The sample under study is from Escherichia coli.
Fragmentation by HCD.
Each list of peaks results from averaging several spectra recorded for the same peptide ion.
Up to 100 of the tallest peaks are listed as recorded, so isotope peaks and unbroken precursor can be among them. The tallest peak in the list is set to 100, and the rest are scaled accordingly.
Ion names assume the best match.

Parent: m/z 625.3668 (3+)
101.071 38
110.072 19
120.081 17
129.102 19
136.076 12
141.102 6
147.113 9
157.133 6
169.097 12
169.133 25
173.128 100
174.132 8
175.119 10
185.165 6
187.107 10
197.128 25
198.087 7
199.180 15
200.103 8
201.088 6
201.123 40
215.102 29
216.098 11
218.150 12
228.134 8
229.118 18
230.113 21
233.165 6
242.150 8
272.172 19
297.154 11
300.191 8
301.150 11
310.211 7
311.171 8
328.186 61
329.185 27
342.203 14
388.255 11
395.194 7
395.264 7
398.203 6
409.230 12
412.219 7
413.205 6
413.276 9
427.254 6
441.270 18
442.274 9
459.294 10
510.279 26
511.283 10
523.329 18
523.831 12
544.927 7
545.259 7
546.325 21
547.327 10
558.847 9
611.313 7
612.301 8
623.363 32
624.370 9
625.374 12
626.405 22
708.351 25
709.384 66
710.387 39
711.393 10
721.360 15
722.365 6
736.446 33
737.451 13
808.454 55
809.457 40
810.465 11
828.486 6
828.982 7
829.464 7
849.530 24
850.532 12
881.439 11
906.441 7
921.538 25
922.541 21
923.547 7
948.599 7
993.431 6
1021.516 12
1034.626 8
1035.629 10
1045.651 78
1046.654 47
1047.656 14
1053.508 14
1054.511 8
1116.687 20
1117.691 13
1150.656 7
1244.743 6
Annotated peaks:
101.071 immonium Q
110.072 immonium H
173.128 a2
174.132 a2 13C
175.119 y1
201.123 b2
272.172 y2
297.154 int QAP
301.150 int TQA
310.211 int PVI
311.171 b3-H2O
329.185 b3
398.203 b4-H2O
409.230 y3
510.279 y4
511.283 y4 13C
523.329 y9++
523.831 y9++ 13C
558.847 y10++
623.363 y5
624.370 y5 13C
625.374 precursor+++
736.446 y6
737.451 y6 13C
828.486 y15-H2O++
828.982 y15-NH3++
849.530 y7
850.532 y7 13C
948.599 y8
1045.651 y9
1046.654 y9 13C
1047.656 y9 13C2
1116.687 y10
1117.691 y10 13C
1244.743 y11
Best candidate: TVQSLTQAPVILLTHPR
How sure: confident, 99%
Other candidates: none
Modifications: none; Elemental formula: C84H144N24O24; Calculated monoisotopic mass: 1873.0785 Da; Share of listed intensity explained: 43%; Residues whose order the peaks leave open: T1-V2, S4-T6